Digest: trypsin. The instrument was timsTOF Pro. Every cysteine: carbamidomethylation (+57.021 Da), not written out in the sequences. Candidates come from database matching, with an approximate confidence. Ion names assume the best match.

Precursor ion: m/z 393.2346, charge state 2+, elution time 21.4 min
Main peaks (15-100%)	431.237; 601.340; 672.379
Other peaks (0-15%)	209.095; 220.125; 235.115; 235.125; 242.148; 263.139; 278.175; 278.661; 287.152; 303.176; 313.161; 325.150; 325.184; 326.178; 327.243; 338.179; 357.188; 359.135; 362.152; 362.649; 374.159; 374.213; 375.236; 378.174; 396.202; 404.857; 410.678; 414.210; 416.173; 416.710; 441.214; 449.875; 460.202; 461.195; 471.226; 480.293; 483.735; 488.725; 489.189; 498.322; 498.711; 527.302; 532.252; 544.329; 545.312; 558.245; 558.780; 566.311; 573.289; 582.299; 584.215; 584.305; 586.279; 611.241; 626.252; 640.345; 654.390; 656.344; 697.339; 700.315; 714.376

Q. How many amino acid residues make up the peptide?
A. The peptide is 9 residues long.

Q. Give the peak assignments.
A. 303.176 is y3, 374.213 is y4, 431.237 is y5, 544.329 is y6, 601.340 is y7, 672.379 is y8, 242.148 is b3, 357.188 is y4-NH3, 414.210 is y5-NH3, 527.302 is y6-NH3, 584.305 is y7-NH3

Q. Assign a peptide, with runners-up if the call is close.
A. LAGLGAGAR [very strong, 99%]

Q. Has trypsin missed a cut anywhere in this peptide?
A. No site was missed.

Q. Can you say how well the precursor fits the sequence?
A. The m/z should be 393.2350 in theory, so the error is -1.1 ppm.

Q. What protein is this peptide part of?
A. Pilus assembly protein CpaD (cpaD, A0A0H3CB87), residues 106 to 114.